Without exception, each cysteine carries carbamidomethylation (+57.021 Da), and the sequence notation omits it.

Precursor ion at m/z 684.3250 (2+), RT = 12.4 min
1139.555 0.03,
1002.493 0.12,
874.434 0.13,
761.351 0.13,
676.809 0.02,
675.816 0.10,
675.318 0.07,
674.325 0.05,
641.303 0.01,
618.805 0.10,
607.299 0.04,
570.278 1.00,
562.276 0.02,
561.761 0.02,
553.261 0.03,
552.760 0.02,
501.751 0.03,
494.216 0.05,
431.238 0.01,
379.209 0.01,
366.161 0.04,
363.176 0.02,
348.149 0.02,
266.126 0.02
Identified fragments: {"570.28": "y(10) 2+", "874.43": "y(8)", "761.35": "y(7)", "1002.49": "y(9)", "618.81": "y(11) 2+", "675.82": "precursor-NH3 2+", "675.32": "precursor-H2O 2+", "494.22": "b(4)", "674.33": "y(6)", "366.16": "b(3)", "607.30": "b(5)", "501.75": "y(9) 2+", "1139.56": "y(10)", "348.15": "b(3)-H2O", "561.76": "y(10)-NH3 2+", "266.13": "internal HQ", "363.18": "internal PHQ", "379.21": "internal HQL", "431.24": "y(3)"}
Leading candidate: MPHQLSGGEQQR
Confidence: 99%
Monoisotopic mass: 1366.6412 Da
Precursor mass error: -4.2 ppm
Explained intensity: 95%
Bonds covered: 7 of 11
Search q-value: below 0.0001
Precursor neutral mass: 1366.635 Da
Residues whose order the peaks leave open: G7-E9, Q10-R12

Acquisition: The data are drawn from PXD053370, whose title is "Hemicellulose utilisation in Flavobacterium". The sample was sourced from Flavobacterium sp. F52. Sample details: material: whole cells; medium: minimal A medium with glucose. Proteins were proteolysed with trypsin. MS instrument: Orbitrap Fusion.